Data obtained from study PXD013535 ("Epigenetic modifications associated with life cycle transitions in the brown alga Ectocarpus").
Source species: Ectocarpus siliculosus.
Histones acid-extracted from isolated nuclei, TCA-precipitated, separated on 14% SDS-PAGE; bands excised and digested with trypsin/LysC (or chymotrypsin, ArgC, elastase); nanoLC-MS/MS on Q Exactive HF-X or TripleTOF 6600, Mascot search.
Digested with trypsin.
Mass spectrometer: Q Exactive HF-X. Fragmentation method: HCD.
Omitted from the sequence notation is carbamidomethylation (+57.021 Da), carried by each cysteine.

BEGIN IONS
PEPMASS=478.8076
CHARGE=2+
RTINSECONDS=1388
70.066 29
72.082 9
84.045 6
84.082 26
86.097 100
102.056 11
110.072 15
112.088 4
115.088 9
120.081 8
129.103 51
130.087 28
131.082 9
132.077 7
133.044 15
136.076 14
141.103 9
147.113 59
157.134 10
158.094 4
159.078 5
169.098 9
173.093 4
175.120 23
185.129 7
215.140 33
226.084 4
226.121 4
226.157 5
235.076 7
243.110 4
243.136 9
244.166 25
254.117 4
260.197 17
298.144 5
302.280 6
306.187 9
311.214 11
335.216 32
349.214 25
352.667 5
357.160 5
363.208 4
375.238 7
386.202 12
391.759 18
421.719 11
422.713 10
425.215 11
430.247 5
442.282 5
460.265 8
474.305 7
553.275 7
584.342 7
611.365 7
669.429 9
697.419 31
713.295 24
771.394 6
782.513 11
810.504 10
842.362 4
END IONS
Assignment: RKPMALIK (confidence 0.85); none of these (confidence 0.15)
Molecular formula: C43H81N13O9S
Calculated monoisotopic mass: 955.6001 Da
Error: +0.6 ppm
Backbone bonds with an ion: 2 of 7
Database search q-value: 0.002
Observed mass: 955.601 Da
Residues whose order the peaks leave open: R1-L6
Annotation: imm(L/I) = 86.097, y1 = 147.113, y1-H2O = 129.103, b6 = 697.419, imm(P) = 70.066, y1-NH3 = 130.087, imm(K-NH3) = 84.082, b6++ = 349.214, y2 = 260.197, a7 = 782.513, b7 = 810.504, a6 = 669.429, imm(R-NH3) = 112.088
Likely co-fragmented peptide: IACHVTVR (2+), giving y1 = 175.120, b2 = 185.129, y3 = 375.238, y4 = 474.305, y5 = 611.365, y6 = 771.394